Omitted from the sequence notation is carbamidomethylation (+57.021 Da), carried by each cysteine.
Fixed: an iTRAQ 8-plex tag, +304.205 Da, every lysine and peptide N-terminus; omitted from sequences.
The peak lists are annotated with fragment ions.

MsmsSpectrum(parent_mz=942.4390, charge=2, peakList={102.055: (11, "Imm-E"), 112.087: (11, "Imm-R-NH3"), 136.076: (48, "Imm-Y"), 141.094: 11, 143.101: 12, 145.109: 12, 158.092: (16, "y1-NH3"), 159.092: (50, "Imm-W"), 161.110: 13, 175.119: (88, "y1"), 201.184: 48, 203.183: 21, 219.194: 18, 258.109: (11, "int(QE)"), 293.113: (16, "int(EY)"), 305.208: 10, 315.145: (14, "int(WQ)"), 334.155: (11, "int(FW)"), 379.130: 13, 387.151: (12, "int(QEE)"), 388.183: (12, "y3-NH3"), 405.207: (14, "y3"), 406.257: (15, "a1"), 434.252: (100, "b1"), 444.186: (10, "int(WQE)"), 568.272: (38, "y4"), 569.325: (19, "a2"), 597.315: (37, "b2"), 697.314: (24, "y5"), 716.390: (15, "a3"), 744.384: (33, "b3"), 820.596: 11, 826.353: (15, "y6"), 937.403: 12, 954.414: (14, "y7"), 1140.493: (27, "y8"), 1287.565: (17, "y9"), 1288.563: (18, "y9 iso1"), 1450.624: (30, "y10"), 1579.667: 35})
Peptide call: EYFWQEEYTER
Confidence: confident, 99%
PTMs: only the fixed ones | Formula: C80[13C]7H118N19[15N]O27 | Bonds covered: 9 of 10 | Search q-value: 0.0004 | Source protein: Ricin B lectin domain-containing protein (PTTT1_LOCUS15548, A0A8J9X5B2) | Residues: 7-17 | Organism: Phaeodactylum tricornutum | Measured neutral mass: 1882.863 Da

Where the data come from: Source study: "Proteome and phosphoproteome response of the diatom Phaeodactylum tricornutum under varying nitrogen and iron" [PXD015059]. Source organism: Phaeodactylum tricornutum. Sample details: material: cells. Digest: trypsin. For these measurements the instrument was LTQ Orbitrap Velos.